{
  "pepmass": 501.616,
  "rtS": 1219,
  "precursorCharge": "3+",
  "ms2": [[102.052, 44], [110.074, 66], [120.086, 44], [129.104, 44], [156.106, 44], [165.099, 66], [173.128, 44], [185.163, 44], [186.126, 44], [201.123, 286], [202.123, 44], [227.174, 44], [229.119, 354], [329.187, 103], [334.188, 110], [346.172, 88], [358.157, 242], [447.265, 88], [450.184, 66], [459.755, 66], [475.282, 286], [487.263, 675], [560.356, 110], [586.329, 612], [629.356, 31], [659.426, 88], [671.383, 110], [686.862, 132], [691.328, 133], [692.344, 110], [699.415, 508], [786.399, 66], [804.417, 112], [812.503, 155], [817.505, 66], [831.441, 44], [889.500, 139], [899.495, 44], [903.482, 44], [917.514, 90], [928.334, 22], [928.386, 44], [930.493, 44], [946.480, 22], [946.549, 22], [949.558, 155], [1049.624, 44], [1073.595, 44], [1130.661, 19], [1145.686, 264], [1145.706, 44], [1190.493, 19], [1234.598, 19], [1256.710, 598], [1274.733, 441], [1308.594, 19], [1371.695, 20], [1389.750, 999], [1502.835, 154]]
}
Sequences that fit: {"LDEPVHILVGTPGR": "99%"}
Modifications: none; Molecular formula: C67H111N19O20; Calculated mass: 1501.8253 Da; Intensity explained: 83%; Backbone bonds with an ion: 10 of 13; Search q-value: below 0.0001
Fragment assignments:
* 110.07 = immonium H
* 165.10 = y3++
* 201.12 = a2+
* 227.17 = internal IL
* 229.12 = b2+
* 329.19 = y3+
* 334.19 = internal PVH
* 346.17 = b6++
* 358.16 = b3+
* 475.28 = y9++
* 487.26 = y5+
* 560.36 = internal PVHIL
* 586.33 = y6+
* 629.36 = y12-NH3++
* 659.43 = internal PVHILV
* 686.86 = y13-NH3++
* 691.33 = b6+
* 699.42 = y7+
* 786.40 = b7-H2O+
* 804.42 = b7+
* 812.50 = y8+
* 899.50 = b8-H2O+
* 917.51 = b8+
* 949.56 = y9+
* 1073.60 = b10+
* 1145.69 = y11+
* 1256.71 = y12-H2O+
* 1274.73 = y12+
* 1389.75 = y13+
* 1502.84 = prec+

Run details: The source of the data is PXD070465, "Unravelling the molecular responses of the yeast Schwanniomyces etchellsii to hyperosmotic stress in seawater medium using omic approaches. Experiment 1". Schwanniomyces etchellsii was grown in freshwater-based (YPD) or seawater-based (SW-YPD) medium and sampled at different growth stages. Proteomes were compared to find molecular features behind its halotolerance. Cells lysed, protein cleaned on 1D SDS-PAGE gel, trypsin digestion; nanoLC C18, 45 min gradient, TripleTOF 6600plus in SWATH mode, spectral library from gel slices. Conditions of this sample: organism: Schwanniomyces etchellsii; strain: CECT 11406; material: yeast cells. Digestion protease: trypsin. Instrument used: TripleTOF 6600+.